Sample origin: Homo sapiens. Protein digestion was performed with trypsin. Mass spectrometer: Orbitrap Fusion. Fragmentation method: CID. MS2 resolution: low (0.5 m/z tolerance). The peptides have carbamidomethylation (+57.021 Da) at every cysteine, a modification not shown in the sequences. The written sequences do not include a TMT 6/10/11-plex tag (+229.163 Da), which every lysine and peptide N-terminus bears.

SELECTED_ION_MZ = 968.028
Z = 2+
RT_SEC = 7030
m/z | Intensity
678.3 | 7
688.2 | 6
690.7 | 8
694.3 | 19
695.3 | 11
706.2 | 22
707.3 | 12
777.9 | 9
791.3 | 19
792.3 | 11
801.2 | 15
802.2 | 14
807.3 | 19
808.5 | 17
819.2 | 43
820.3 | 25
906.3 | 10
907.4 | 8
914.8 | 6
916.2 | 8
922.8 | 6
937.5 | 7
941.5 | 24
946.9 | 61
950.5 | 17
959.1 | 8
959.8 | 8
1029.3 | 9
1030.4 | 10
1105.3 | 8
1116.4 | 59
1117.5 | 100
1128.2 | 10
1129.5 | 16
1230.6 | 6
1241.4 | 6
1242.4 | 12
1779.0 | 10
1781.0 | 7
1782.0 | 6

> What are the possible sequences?
* DCNSIPLVLGTCK [secure]

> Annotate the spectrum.
678.3 = a4, 688.2 = b4-H2O, 694.3 = y4, 695.3 = y4 isotope, 706.2 = b4, 707.3 = b4 isotope, 791.3 = a5, 801.2 = b5-H2O, 807.3 = y5, 819.2 = b5, 820.3 = b5 isotope, 906.3 = y6, 916.2 = b6, 959.1 = parent-H2O++, 959.8 = parent-NH3++, 1029.3 = b7, 1116.4 = y8, 1128.2 = b8, 1241.4 = b9

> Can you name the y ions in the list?
y4, y5, y6 and y8.

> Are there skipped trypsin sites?
Missed cleavages: none.

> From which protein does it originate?
Ephrin type-A receptor 3 (EPHA3, P29320), residues 105 to 117.